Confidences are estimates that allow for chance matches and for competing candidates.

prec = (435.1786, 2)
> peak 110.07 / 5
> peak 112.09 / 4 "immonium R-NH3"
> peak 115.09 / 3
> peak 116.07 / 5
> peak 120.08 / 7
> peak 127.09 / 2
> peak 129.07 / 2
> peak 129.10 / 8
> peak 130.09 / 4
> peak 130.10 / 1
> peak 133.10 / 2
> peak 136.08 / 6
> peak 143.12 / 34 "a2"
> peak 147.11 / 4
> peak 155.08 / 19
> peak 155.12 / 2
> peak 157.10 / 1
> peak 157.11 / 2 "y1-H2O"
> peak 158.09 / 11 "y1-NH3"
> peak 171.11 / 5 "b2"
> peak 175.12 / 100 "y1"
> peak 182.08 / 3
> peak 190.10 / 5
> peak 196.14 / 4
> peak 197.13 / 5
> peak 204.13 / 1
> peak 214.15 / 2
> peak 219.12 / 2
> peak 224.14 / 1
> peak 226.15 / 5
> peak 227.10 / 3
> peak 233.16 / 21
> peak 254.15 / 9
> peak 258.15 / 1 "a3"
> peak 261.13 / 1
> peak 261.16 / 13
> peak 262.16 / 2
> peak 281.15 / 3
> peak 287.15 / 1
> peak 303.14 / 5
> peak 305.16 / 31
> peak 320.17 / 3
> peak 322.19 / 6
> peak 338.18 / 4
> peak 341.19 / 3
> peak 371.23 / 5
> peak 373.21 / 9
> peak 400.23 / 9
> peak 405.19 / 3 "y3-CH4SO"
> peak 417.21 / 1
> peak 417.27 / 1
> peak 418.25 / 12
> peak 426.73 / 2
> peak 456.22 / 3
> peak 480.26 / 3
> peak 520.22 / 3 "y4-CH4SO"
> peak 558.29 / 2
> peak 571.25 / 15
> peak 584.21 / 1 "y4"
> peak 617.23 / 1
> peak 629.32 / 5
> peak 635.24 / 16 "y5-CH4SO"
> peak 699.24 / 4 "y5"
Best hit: GIDDM[Oxidation]M[Oxidation]R
Estimated confidence: fair
Could also be: GLDDM[Oxidation]M[Oxidation]R - speculative
Neutral mass: 868.343 Da

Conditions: Cleavage enzyme: trypsin. Peptides were fragmented with HCD and the spectra were recorded on Q Exactive.